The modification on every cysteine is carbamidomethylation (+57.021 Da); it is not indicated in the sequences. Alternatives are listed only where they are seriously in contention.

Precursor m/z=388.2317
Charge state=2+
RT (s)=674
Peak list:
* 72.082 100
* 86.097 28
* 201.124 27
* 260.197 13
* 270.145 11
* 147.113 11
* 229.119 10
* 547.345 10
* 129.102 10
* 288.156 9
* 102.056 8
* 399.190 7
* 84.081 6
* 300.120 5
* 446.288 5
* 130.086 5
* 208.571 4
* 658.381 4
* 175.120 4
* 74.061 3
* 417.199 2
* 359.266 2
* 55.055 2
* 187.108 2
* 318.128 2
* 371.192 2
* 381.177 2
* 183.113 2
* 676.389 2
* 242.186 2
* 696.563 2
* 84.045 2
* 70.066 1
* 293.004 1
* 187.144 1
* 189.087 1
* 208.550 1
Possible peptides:
1. VETSVIK	probable
Mods: none; Chemical formula: C34H62N8O12; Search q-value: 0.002; Residues whose order the peaks leave open: T3-S4
Assigned peaks: 72.082 imm V; 86.097 imm L/I; 201.124 a2; 260.197 y2; 270.145 int TSV-H2O; 147.113 y1; 229.119 b2; 547.345 y5; 129.102 y1-H2O; 288.156 int TSV; 102.056 imm E; 399.190 b4-H2O; 84.081 imm K-NH3; 300.120 int ETS-H2O; 130.086 y1-NH3; 658.381 y6-H2O; 74.061 imm T; 417.199 b4; 359.266 y3; 187.108 int SV; 318.128 int ETS; 676.389 y6; 242.186 y2-H2O; 84.045 imm E-H2O; 189.087 int TS

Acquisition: The sample analysed here came from Homo sapiens. Protein cleavage by trypsin. Instrument = Q Exactive HF; fragmentation = HCD.